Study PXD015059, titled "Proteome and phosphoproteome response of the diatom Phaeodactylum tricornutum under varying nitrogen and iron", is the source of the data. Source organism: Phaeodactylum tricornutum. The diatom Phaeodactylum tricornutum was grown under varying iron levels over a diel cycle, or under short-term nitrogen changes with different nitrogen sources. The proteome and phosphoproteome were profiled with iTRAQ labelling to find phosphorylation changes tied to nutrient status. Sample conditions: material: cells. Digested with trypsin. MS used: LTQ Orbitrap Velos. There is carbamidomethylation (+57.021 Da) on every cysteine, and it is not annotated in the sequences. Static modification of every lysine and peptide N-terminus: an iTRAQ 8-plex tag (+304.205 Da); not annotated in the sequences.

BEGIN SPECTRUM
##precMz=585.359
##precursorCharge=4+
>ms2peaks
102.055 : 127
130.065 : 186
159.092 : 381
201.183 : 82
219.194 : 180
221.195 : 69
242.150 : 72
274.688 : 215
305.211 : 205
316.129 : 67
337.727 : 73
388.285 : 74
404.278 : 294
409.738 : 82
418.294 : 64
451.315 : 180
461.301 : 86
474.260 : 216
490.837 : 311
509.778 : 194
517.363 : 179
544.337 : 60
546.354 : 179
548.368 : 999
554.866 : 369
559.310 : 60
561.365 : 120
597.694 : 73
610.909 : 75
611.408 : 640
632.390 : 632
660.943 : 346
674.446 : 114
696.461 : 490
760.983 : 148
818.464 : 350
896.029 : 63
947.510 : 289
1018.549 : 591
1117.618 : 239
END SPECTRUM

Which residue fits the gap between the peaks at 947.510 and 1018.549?
The difference is 71.039, which corresponds to alanine (A), residue mass 71.037.

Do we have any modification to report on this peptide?
No, none to report.

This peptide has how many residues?
12 amino acid residues.

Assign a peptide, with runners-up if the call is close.
VLDWEAVLQKPK 99%

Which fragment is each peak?
451.315 → y1
548.368 → y2
274.688 → y2(2+)
490.837 → y3(2+)
554.866 → y4(2+)
611.408 → y5(2+)
660.943 → y6(2+)
696.461 → y7(2+)
760.983 → y8(2+)
404.278 → b1
517.363 → b2
632.390 → b3
818.464 → b4
947.510 → b5
1018.549 → b6
1117.618 → b7
896.029 → b10(2+)
546.354 → y4-17(2+)
242.150 → int(LQ)
316.129 → int(WE)
561.365 → int(QK)
674.446 → int(LQK)
102.055 → imm E
159.092 → imm W
305.211 → tag ion

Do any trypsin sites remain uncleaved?
None were missed.

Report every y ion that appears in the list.
y1, y2, y3, y4, y5, y6, y7 and y8.